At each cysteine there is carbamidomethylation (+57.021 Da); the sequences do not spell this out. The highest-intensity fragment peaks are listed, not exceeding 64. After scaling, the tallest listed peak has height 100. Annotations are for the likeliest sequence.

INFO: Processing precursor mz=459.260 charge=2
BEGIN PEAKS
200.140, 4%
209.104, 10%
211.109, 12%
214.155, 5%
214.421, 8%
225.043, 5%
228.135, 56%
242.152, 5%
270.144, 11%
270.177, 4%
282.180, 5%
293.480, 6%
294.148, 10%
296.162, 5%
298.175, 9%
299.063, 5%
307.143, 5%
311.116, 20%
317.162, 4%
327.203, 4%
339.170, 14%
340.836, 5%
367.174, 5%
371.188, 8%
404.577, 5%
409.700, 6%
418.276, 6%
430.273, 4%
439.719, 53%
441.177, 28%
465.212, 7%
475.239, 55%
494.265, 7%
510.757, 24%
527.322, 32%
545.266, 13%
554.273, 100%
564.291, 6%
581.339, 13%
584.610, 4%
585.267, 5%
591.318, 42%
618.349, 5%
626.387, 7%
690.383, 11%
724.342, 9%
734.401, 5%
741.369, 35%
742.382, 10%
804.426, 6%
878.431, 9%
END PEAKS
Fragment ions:
mz,ion
294.148,y2 +M[Oxidation]K
494.265,y3 +K[Lactyl]
591.318,y4 +P
296.162,y4++
690.383,y5 +V
804.426,y6 +N
228.135,b2 +LN
327.203,b3 +V
527.322,y4-CH4SO
626.387,y5-CH4SO
211.109,b2-NH3
200.140,a2
Peptide call: LNVPK[Lactyl]M[Oxidation]K
Est. probability: 75%
Next best: n/a

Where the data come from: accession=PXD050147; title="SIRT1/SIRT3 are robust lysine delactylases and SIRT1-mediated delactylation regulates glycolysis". This one is from Homo sapiens. Sample details: strain: HepG2; material: cells; health: hepatoblastoma; genotype: SIRT1 knockout; extract: lysine lactylation peptide enrichment (pan anti-Kla). The digest was prepared with trypsin. Precursors were fragmented using HCD; instrument: Q Exactive HF.